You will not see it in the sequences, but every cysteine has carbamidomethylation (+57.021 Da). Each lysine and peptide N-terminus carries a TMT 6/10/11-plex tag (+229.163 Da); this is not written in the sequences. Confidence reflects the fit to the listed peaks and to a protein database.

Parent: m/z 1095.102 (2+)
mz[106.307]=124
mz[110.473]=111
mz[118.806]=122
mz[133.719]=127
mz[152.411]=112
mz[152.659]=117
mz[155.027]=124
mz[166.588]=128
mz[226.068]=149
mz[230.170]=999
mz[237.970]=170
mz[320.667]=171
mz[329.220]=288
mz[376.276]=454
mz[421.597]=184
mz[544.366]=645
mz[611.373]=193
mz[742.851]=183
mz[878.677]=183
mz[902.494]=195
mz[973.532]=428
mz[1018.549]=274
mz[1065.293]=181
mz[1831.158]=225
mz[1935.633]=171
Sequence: VGPQYQAVVPDFDPAK
Estimated confidence: fairly high, 90%
Molecular formula: C96[13C]8H159N21[15N]2O28
Explained intensity: 53%
Bond coverage: 6 of 15
Organism: Homo sapiens
Neutral mass: 2188.189 Da
Residues whose order the peaks leave open: V1-Q4, Y5-Q6, P10-D13, P14-A15
Fragment assignments: y_1+ (376.276), y_3+ (544.366), y_7+ (1018.549), b_4+ (611.373), b_6+ (902.494), b_7+ (973.532), intact tag (230.170)

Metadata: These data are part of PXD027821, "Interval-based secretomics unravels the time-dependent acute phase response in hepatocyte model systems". Taxon: Homo sapiens. Experimental condition: material: secretome (cell culture supernatant). The digesting enzyme was trypsin. The measurements were made on Q Exactive.